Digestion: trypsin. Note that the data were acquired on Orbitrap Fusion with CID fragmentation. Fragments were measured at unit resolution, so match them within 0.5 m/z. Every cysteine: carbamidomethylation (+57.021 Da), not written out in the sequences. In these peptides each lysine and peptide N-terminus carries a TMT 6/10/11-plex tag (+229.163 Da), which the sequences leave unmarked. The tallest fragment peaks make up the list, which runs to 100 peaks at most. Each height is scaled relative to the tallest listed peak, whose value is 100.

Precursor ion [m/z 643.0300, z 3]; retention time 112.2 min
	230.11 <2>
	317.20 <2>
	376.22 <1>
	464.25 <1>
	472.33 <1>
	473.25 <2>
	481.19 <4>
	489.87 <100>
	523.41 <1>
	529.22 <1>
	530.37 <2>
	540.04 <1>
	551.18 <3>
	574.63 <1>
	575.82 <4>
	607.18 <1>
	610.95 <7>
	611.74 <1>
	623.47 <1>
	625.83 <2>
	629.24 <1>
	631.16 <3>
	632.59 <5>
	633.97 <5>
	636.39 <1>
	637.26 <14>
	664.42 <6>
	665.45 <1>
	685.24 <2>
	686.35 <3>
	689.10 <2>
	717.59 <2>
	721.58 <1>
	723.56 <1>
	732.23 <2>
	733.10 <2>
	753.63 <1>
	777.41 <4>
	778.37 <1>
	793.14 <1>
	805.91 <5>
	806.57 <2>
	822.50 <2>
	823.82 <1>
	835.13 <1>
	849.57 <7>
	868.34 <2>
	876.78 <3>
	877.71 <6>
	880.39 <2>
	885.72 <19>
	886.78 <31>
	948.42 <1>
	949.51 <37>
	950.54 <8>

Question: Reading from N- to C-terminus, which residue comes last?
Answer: Arginine, symbol R.

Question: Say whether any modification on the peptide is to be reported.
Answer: No reportable modification.

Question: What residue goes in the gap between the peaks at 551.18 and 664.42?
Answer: It works out to 113.24, which fits leucine or isoleucine (L/I) (residue mass 113.08).

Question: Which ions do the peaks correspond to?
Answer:
489.87	y6++
575.82	y8++
632.59	y9++
689.10	y10++
805.91	y12++
551.18	b3+
664.42	b4+
777.41	b5+
949.51	b7+
686.35	y4-NH3+
637.26	prec-H2O+++
665.45	b4+ 13C
778.37	b5+ 13C
950.54	b7+ 13C

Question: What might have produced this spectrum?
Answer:
* SFSIIGDFQNGKR (confident)